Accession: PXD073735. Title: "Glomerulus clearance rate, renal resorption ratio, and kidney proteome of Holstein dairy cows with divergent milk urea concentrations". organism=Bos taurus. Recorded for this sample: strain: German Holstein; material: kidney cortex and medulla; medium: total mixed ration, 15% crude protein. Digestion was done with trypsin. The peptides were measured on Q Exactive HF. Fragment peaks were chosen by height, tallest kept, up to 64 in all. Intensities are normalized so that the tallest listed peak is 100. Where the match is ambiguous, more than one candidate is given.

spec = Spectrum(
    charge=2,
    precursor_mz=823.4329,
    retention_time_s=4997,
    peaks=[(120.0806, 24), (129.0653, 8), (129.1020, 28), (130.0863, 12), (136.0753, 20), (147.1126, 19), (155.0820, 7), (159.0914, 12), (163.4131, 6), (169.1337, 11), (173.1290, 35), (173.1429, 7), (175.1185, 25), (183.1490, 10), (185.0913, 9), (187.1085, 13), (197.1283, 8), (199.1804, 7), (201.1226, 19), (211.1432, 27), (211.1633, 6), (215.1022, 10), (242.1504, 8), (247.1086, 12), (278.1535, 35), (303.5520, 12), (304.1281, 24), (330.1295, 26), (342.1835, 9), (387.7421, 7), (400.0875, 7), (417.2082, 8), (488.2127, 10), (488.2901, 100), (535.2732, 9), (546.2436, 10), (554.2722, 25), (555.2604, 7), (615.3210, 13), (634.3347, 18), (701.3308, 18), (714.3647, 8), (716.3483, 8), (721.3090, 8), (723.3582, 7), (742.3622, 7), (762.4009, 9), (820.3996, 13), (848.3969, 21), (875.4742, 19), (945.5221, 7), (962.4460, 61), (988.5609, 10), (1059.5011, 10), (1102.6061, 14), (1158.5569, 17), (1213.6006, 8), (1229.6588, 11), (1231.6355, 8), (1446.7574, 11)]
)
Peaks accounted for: 147.1126 is y1 +K, 278.1535 is y2 +M, 488.2901 is y4 +PL, 945.5221 is y8, 1229.6588 is y10 +HF, 615.3210 is y10(2+), 247.1086 is b2 +[+27.9949]-FA, 304.1281 is b3 +G, 417.2082 is b4 +L, 554.2722 is b5 +H, 701.3308 is b6 +F, 848.3969 is b7 +F, 962.4460 is b8 +N, 1059.5011 is b9 +P, 1158.5569 is b10 +V, 129.1020 is y1-H2O, 130.0863 is y1-NH3, 129.0653 is internal-AG, 169.1337 is internal-PV-CO, 183.1490 is internal-PL-CO, 197.1283 is internal-PV, 211.1432 is internal-PL, 242.1504 is internal-AGL, 342.1835 is internal-PLM, 546.2436 is internal-HFFN, 120.0806 is immonium F
Match: [+27.9949]-FAGLHFFNPVPLMK
Match confidence: probable, 85%
Alternative assignments: none
Chemical formula: C81H116N18O17S
Calculated monoisotopic mass: 1644.8487 Da
Precursor mass error: +1.6 ppm
Intensity explained: 57%
Bonds covered: 11 of 13
Order not fixed by the main ion series: F1-A2, P11-L12